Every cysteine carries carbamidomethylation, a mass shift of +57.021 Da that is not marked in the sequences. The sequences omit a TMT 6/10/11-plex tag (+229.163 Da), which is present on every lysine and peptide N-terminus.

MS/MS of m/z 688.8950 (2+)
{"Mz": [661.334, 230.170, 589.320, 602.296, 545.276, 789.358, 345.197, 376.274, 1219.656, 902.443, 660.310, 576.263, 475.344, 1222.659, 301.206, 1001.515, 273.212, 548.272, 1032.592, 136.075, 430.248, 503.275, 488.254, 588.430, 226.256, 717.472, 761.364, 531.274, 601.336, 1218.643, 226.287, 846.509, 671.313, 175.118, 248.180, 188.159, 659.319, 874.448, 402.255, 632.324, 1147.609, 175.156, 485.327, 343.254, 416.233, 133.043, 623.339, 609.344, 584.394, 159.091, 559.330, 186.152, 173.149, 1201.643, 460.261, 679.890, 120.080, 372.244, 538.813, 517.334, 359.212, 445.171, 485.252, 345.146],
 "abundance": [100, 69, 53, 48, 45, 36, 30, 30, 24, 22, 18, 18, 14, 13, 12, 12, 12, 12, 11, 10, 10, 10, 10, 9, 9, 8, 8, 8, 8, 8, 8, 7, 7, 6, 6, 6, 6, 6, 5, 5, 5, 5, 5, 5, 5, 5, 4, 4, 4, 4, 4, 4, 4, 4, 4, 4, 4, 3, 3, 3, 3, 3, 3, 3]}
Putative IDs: {"DWEEIVK": 0.99}
Mods: only the fixed ones
Formula: C58[13C]8H103N11[15N]2O18
Error: +0.1 ppm
Explained intensity: 38%
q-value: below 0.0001
Source protein: Non-structural maintenance of chromosomes element 4 homolog A (NSMCE4A, Q9NXX6)
Residues: 359-365
Organism: Homo sapiens
Measured neutral mass: 1375.775 Da
Order not fixed by the main ion series: none
Assignments: 376.274 = y1 | 475.344 = y2 | 588.430 = y3 | 717.472 = y4 | 846.509 = y5 | 1032.592 = y6 | 345.197 = b1 | 531.274 = b2 | 660.310 = b3 | 789.358 = b4 | 902.443 = b5 | 1001.515 = b6 | 503.275 = a2 | 632.324 = a3 | 761.364 = a4 | 874.448 = a5 | 679.890 = prec-18^2+ | 445.171 = int. WEE | 159.091 = imm W | 230.170 = cleaved tag

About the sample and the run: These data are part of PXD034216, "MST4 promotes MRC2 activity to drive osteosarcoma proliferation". The origin of the sample is Homo sapiens. The sample: strain: SaOS-2; material: osteosarcoma cells; tmt mix: MST4 overexpression and empty vector control, three replicates each. The peptides come from proteins digested with trypsin. The mass spectrometer used was Orbitrap Fusion, with HCD as the fragmentation method.